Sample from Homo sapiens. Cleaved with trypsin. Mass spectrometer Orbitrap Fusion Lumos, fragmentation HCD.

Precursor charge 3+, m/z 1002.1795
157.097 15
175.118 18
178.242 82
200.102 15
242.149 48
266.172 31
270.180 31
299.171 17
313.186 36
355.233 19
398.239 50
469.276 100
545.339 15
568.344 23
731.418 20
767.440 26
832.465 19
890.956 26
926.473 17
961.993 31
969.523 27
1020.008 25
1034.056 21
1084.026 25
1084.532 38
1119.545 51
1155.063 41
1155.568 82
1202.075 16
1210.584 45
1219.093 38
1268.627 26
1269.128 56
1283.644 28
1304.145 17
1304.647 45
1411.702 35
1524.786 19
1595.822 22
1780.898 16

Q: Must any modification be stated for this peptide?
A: The answer is yes: carbamylation on the N-terminus.

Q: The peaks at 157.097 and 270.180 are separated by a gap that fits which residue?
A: Between the peaks lies a gap of 113.083, matching leucine or isoleucine (L/I), for which the residue mass is 113.084.

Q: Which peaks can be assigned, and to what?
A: y1 175.118 | y5 545.339 | y6 731.418 | y7 832.465 | y8 969.523 | y11 1283.644 | y12 1411.702 | y13 1524.786 | y14 1595.822 | y16 1780.898 | y16++ 890.956 | y17++ 926.473 | y18++ 961.993 | y20++ 1084.026 | y21++ 1119.545 | y22++ 1155.063 | y23++ 1219.093 | y24++ 1268.627 | y25++ 1304.145 | b1 157.097 | b2 270.180 | b3 398.239 | b4 469.276 | b5 568.344 | b7 767.440 | y23-NH3++ 1210.584 | internal QA 200.102 | internal LQ 242.149 | internal QAV 299.171 | internal LQA 313.186 | y20++ isotope 1084.532 | y22++ isotope 1155.568 | y24++ isotope 1269.128 | y25++ isotope 1304.647

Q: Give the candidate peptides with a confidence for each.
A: [Carbamyl]-ILQAVQAAEDAAGQALQQADHTWATVVR
Estimated confidence: 85%
Also possible: none in contention

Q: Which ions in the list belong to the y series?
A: y1, y5, y6, y7, y8, y11, y12, y13, y14, y16, y17, y18, y20, y21, y22, y23, y24 and y25.

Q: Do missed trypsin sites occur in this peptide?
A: The peptide contains none.

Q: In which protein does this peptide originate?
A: Laminin subunit alpha-5 (LAMA5, O15230), residues 2528 to 2555.